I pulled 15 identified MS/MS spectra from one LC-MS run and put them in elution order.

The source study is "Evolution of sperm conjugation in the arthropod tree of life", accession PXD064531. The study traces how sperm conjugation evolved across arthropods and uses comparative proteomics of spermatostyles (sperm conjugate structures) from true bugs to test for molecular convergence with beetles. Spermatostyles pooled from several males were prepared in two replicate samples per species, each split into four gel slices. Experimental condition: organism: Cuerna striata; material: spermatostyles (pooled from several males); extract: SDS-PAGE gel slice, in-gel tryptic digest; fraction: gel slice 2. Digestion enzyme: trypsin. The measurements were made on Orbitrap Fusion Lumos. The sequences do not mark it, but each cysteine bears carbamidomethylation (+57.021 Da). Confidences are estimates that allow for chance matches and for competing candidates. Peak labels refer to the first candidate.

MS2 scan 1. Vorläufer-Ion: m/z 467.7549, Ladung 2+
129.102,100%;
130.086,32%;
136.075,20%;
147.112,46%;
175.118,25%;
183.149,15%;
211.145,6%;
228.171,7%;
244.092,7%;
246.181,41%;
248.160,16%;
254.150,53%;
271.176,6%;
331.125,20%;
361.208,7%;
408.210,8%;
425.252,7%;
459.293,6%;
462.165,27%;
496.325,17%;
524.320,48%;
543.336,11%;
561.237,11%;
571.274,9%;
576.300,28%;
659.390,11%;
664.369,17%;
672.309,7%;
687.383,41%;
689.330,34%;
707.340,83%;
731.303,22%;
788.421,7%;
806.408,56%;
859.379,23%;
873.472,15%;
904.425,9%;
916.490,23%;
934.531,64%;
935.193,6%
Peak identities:
147.112 → y1 +K
246.181 → y2 +V
361.208 → y3 +D
576.300 → y5 +SQ
707.340 → y6 +M
806.408 → y7 +V
228.171 → b2 +KV
689.330 → b6
129.102 → y1-18
130.086 → y1-17
211.145 → b2-17
672.309 → b6-17
331.125 → int(SQD)
462.165 → int(MSQD)
Suggested sequence: KVMSQDVK 99%
Neutral mass: 933.495 Da

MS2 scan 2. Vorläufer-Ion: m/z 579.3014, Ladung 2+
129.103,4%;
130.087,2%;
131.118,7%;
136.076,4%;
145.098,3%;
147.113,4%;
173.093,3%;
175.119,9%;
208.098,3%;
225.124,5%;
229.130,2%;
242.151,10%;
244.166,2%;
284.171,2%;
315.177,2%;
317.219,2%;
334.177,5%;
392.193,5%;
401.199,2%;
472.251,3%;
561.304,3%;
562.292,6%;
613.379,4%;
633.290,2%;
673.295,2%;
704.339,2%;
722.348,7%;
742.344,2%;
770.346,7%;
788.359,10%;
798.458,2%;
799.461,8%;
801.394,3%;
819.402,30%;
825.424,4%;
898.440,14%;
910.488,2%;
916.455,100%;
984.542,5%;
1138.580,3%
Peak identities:
147.113 → y1 +K
284.171 → y2 +H
472.251 → y4 +ST
722.348 → y6 +SY
819.402 → y7 +P
916.455 → y8 +P
242.151 → b2 +IQ
129.103 → y1-18
130.087 → y1-17
704.339 → y6-18
801.394 → y7-18
401.199 → y7-18(2+)
898.440 → y8-18
225.124 → b2-17
633.290 → int(PPSYST)
673.295 → int(PSYSTH)
136.076 → imm Y
Suggested sequence: IQPPSYSTHK 99%
Neutral mass: 1156.588 Da

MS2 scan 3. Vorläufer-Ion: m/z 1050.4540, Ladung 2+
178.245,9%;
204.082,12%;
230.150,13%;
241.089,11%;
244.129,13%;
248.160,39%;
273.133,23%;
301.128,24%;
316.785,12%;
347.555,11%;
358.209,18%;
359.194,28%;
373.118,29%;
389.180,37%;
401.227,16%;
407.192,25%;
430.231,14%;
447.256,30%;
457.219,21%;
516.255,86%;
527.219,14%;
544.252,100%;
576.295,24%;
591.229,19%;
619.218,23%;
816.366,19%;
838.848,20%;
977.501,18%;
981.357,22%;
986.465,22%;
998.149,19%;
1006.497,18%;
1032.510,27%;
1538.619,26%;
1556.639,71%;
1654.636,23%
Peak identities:
248.160 → y2 +TK
447.256 → y4 +AQ
576.295 → y5 +E
1556.639 → y13
244.129 → b2 +DK
407.192 → b3 +Y
544.252 → b4 +H
230.150 → y2-18
358.209 → y3-18
359.194 → y3-17
430.231 → y4-17
816.366 → y7-17
838.848 → y14-17(2+)
389.180 → b3-18
527.219 → b4-17
516.255 → a4
273.133 → int(YH-28)
301.128 → int(YH)
373.118 → int(PDC)
Suggested sequence: DKYHPDCYTSQEEAQTK 90%
Neutral mass: 2098.893 Da

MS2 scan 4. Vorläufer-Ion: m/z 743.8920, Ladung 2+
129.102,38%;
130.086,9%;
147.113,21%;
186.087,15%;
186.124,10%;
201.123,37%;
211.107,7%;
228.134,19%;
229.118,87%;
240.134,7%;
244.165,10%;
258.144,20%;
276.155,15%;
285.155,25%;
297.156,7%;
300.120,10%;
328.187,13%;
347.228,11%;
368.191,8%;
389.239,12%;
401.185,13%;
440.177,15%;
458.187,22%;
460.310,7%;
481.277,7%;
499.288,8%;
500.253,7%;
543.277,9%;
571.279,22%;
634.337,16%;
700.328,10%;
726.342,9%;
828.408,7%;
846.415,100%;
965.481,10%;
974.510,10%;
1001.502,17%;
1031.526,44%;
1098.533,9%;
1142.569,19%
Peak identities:
147.113 → y1 +K
276.155 → y2 +E
389.239 → y3 +I
634.337 → y6 +SSA
846.415 → y8 +PD
974.510 → y9 +K
1031.526 → y10 +G
229.118 → b2 +VE
328.187 → b3 +V
1098.533 → b11
129.102 → y1-18
130.086 → y1-17
258.144 → y2-18
828.408 → y8-18
1142.569 → y11-17
211.107 → b2-18
201.123 → a2
186.087 → int(QG)
186.124 → int(GK)
228.134 → int(VQ)
285.155 → int(VQG)
300.120 → int(PDS)
458.187 → int(PDSSA)
Suggested sequence: VEVQGKPDSSAIEK 99%
Neutral mass: 1485.769 Da

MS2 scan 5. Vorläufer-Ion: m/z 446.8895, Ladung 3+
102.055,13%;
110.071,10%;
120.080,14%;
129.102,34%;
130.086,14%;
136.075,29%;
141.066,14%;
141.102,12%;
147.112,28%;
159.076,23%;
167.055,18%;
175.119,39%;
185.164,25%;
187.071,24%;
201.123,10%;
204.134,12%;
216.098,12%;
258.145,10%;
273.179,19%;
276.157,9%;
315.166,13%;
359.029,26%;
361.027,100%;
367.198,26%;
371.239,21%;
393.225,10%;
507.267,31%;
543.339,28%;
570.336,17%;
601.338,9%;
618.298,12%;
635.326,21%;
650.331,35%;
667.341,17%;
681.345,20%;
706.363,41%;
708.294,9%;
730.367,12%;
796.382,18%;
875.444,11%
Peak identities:
175.119 → y1 +R
667.341 → y5
796.382 → y6 +E
201.123 → a2
102.055 → imm E
136.075 → imm Y
Suggested sequence: VEADKEELYSR 90%
Neutral mass: 1337.647 Da

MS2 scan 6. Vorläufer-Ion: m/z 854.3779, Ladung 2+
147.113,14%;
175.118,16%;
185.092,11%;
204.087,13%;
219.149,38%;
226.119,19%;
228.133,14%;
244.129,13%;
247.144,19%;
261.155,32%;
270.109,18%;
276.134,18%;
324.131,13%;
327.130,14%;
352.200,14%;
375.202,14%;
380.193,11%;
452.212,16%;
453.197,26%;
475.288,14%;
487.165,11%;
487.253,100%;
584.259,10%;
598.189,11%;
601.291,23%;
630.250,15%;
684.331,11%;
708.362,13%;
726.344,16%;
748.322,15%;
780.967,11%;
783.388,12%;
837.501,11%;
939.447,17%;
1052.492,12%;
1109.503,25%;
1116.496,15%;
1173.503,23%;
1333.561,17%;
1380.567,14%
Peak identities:
147.113 → y1 +K
261.155 → y2 +N
487.253 → y4 +PE
601.291 → y5 +N
748.322 → y6 +M(+15.99)
1116.496 → y10
1173.503 → y11 +G
1333.561 → y12 +C
247.144 → b2 +VF
375.202 → b3 +Q
244.129 → y2-17
584.259 → y5-17
684.331 → y6-64
1052.492 → y10-64
219.149 → a2
270.109 → int(PGD)
276.134 → int(FQ)
327.130 → int(GPGD)
630.250 → int(PGDVM(+15.99)N)
Suggested sequence: VFQCGPGDVM(+15.99)NPENK 99%
Neutral mass: 1706.741 Da

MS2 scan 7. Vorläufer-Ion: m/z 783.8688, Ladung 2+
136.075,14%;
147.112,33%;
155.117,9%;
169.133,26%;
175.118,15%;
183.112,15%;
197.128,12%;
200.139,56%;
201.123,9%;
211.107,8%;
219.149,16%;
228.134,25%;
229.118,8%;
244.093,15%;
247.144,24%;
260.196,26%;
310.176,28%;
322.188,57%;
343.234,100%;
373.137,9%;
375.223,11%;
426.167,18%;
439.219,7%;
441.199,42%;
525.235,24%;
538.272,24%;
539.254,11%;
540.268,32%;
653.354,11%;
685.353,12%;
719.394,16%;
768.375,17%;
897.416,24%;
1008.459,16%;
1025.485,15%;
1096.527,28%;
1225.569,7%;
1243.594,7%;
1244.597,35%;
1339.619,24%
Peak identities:
147.112 → y1 +K
310.176 → y2 +Y
439.219 → y3 +E
540.268 → y4 +T
653.354 → y5 +I
768.375 → y6 +D
897.416 → y7 +E
1025.485 → y8 +Q
1096.527 → y9 +A
1225.569 → y10 +E
1339.619 → y11 +N
228.134 → b2 +NL
1008.459 → y8-17
211.107 → b2-17
525.235 → b5-17
200.139 → a2
201.123 → int(DI-28)
229.118 → int(DI)
244.093 → int(NE)
373.137 → int(QED)
136.075 → imm Y
Suggested sequence: NLNEAQEDITEYK 99%
Neutral mass: 1565.723 Da

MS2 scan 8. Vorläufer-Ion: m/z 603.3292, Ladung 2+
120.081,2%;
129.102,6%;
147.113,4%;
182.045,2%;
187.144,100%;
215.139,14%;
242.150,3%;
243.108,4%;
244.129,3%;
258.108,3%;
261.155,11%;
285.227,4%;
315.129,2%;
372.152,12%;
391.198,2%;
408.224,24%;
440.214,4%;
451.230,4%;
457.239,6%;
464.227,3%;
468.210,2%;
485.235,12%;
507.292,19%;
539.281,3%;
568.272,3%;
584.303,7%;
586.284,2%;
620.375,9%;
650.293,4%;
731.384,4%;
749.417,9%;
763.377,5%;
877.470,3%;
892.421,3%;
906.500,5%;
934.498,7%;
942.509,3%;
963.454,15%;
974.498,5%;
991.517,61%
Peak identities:
147.113 → y1 +K
261.155 → y2 +N
408.224 → y3 +F
507.292 → y4 +V
620.375 → y5 +I
749.417 → y6 +E
877.470 → y7 +Q
934.498 → y8 +G
991.517 → y9 +G
215.139 → b2 +TL
457.239 → b5 +GGQ
586.284 → b6 +E
129.102 → y1-18
244.129 → y2-17
391.198 → y3-17
974.498 → y9-17
440.214 → b5-17
568.272 → b6-18
187.144 → a2
243.108 → int(GGQ)
258.108 → int(QE)
315.129 → int(GQE)
372.152 → int(GGQE)
120.081 → imm F
Suggested sequence: TLGGQEIVFNK 99%
Neutral mass: 1204.644 Da
Further peaks fit a co-eluting peptide: LQAELADMTGR/2 at m/z 602.80, with b2 242.150, y4 464.227, y6 650.293, y7 763.377, y8 892.421, y9 963.454

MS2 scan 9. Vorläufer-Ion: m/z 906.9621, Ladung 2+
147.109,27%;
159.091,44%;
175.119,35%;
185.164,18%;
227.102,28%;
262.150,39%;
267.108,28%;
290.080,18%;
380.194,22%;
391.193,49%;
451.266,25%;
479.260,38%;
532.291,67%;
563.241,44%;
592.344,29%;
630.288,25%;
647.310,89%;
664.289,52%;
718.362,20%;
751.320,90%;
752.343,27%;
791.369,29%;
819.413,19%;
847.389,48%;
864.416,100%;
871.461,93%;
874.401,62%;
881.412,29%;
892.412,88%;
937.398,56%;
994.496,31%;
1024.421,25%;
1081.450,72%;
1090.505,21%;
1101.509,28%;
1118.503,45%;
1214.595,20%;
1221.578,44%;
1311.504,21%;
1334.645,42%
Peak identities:
718.362 → y7
819.413 → y8 +T
1221.578 → y11 +CEL
1334.645 → y12 +L
479.260 → b4
592.344 → b5 +L
881.412 → b7 +CE
994.496 → b8 +L
185.164 → a2
451.266 → a4
Suggested sequence: VLEHLCELTGENASIK 90%
Neutral mass: 1811.910 Da

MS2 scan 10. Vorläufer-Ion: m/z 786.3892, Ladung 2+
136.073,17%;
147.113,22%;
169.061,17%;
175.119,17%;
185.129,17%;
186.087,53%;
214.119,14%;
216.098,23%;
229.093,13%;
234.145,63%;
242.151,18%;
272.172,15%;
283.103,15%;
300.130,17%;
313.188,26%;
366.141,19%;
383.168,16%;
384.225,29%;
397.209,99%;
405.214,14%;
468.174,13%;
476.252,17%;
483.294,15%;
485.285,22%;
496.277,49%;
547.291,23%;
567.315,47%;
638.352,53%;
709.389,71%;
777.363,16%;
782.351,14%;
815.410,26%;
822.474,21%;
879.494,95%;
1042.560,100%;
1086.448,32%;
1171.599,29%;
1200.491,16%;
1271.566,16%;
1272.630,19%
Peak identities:
147.113 → y1 +K
234.145 → y2 +S
397.209 → y3 +Y
496.277 → y4 +V
567.315 → y5 +A
638.352 → y6 +A
709.389 → y7 +A
822.474 → y8 +L
879.494 → y9 +G
1042.560 → y10 +Y
1171.599 → y11 +E
186.087 → b2 +AN
300.130 → b3 +N
169.061 → b2-17
283.103 → b3-17
383.168 → b4-18
185.129 → int(LA)
214.119 → int(AAA)
216.098 → int(NT)
229.093 → int(NN)
242.151 → int(GLA)
313.188 → int(GLAA)
405.214 → int(YGLA)
Suggested sequence: ANNTEYGLAAAVYSK 99%
Neutral mass: 1570.764 Da

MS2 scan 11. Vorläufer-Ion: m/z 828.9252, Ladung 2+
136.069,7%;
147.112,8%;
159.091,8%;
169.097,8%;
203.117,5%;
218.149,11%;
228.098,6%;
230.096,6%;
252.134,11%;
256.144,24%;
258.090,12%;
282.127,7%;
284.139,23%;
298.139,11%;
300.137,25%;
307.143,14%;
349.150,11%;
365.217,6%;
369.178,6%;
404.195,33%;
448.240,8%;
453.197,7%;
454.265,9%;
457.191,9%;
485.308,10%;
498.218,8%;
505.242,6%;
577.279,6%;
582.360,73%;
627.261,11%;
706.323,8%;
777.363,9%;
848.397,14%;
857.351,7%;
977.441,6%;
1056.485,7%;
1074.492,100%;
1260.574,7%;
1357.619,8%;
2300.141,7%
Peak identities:
147.112 → y1 +K
218.149 → y2 +A
485.308 → y5 +PGI
582.360 → y6 +P
349.150 → b3 +YGQ
252.134 → int(PPG)
365.217 → int(IPPG)
Suggested sequence: YGQLCENPIPPGIAK 90%
Neutral mass: 1655.836 Da
Further peaks fit a co-eluting peptide: MPAPWPEAAEETEAK/2 at m/z 828.88, with b3 300.137, y4 448.240, y5 577.279, y6 706.323, y7 777.363, y8 848.397, y9 977.441, y10 1074.492, y11 1260.574, y12 1357.619

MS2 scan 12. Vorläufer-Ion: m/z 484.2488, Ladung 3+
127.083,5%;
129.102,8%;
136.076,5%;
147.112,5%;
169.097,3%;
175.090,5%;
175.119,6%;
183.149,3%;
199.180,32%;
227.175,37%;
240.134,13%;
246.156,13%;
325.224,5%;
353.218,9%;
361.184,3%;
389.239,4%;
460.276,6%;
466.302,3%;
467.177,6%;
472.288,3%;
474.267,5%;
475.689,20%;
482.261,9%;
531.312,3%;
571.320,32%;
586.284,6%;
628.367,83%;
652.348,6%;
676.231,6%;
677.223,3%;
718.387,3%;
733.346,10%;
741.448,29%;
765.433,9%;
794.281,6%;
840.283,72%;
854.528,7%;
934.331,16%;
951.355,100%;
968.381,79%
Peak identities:
175.119 → y1 +R
246.156 → y2 +A
361.184 → y3 +D
474.267 → y4 +L
571.320 → y5 +P
718.387 → y6 +F
586.284 → b6
733.346 → b7 +F
Suggested sequence: KSDPSAFFPLDAR 90%
Neutral mass: 1449.725 Da

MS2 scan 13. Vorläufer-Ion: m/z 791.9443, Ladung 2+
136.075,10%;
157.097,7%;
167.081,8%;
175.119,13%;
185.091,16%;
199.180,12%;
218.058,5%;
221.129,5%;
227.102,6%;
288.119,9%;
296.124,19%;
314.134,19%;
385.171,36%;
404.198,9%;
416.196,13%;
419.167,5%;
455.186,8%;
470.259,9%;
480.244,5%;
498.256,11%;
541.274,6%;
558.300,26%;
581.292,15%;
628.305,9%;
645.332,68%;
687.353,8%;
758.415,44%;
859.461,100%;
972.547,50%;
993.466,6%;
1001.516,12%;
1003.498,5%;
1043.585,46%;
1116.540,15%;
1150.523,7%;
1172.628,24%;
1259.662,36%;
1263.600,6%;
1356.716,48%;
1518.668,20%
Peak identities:
175.119 → y1 +R
558.300 → y5
645.332 → y6 +S
758.415 → y7 +I
859.461 → y8 +T
972.547 → y9 +L
1043.585 → y10 +A
1172.628 → y11 +E
1259.662 → y12 +S
1356.716 → y13 +P
541.274 → y5-17
628.305 → y6-17
199.180 → a2
157.097 → int(PS-28)
167.081 → int(PS-18)
185.091 → int(PS)
288.119 → int(SEA)
296.124 → int(PSE-18)
314.134 → int(PSE)
385.171 → int(PSEA)
498.256 → int(PSEAL)
Suggested sequence: LLPSEALTISPTQGR 99%
Neutral mass: 1581.874 Da

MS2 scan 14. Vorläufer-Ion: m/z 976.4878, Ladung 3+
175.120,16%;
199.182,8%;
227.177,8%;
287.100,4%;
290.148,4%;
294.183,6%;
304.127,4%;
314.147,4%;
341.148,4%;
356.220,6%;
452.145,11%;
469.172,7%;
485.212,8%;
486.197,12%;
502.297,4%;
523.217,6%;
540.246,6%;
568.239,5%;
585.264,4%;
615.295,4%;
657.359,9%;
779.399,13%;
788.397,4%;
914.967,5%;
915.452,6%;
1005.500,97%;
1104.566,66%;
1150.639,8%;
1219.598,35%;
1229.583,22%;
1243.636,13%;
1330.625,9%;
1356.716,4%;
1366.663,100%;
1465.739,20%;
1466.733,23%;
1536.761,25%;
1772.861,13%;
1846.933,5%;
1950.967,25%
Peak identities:
294.183 → y2 +FK
788.397 → y6
1229.583 → y10
615.295 → y10(2+)
1330.625 → y11 +T
1772.861 → y15
227.177 → b2 +IL
356.220 → b3 +E
1366.663 → b12-17
1466.733 → b13-18
199.182 → a2
Suggested sequence: ILEVSEEQLNDLTLTPNTEHVEEFK 90%
Neutral mass: 2926.442 Da

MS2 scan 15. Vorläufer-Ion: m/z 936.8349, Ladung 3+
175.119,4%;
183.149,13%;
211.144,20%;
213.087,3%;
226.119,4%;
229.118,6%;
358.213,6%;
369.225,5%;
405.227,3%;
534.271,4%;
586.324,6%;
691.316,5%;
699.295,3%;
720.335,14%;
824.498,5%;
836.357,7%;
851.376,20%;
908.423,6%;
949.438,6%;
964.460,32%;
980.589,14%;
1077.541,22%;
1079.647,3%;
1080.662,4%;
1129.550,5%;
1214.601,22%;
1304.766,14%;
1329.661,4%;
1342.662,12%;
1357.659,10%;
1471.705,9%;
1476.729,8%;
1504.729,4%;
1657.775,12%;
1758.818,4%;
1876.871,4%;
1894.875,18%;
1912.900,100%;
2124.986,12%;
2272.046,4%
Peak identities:
175.119 → y1 +R
369.225 → y3 +PP
824.498 → y7
980.589 → y9 +GV
1079.647 → y10 +V
1304.766 → y12 +PQ
691.316 → b6
1129.550 → b10
1357.659 → b12 +VE
1504.729 → b13 +F
964.460 → b9-18
1329.661 → a12
1476.729 → a13
Suggested sequence: AFNDSRPPPFVEFPQVGVTIQLPPR 90%
Neutral mass: 2807.483 Da